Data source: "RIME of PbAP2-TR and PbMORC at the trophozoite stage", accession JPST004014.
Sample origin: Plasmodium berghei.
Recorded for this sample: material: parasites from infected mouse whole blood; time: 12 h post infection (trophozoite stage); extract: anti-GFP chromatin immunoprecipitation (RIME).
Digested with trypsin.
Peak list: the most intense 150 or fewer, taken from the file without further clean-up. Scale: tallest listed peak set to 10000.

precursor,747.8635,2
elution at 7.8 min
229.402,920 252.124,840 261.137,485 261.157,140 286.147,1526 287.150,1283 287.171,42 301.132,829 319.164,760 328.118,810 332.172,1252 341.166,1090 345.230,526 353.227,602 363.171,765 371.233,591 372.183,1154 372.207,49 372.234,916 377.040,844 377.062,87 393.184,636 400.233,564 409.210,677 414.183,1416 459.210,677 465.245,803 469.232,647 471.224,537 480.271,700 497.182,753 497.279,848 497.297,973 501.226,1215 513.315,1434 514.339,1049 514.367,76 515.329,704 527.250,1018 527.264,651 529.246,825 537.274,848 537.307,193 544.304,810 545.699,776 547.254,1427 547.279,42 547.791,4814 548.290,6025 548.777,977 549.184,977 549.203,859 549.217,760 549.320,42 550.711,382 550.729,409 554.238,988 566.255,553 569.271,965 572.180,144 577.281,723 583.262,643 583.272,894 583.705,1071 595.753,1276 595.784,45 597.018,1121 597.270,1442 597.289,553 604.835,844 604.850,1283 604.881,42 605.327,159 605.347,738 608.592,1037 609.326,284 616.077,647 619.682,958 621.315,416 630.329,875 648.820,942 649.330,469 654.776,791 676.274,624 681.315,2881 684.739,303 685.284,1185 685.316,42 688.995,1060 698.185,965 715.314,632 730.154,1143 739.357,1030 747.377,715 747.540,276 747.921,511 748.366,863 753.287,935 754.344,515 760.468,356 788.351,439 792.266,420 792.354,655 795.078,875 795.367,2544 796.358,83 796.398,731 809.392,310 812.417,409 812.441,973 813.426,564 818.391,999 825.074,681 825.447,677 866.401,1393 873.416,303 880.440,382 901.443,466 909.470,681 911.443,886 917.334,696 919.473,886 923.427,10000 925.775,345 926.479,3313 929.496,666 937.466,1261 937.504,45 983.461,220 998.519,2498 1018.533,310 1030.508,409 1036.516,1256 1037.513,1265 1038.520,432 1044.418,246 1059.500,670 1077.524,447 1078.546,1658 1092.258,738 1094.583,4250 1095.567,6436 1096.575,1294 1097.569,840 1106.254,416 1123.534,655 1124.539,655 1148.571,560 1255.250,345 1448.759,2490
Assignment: IEESLGANGSFAGDK
How sure: very high, 99%
Other candidates: -
Modified residues: none
Formula: C63H99N17O25
Intensity explained: 19%
Protein: Enolase (ENO, A0A509AQ68)
Organism: Plasmodium berghei
Peak labels:
319.164 y3
341.166 y7++
372.183 b3
459.210 b4
537.274 y5
681.315 y7
739.357 precursor-NH3++
795.367 y8
796.398 b8-H2O
866.401 y9
923.427 y10
1036.516 y11
1037.513 y11 isotope
1038.520 y11 2nd isotope
1123.534 y12
1124.539 y12 isotope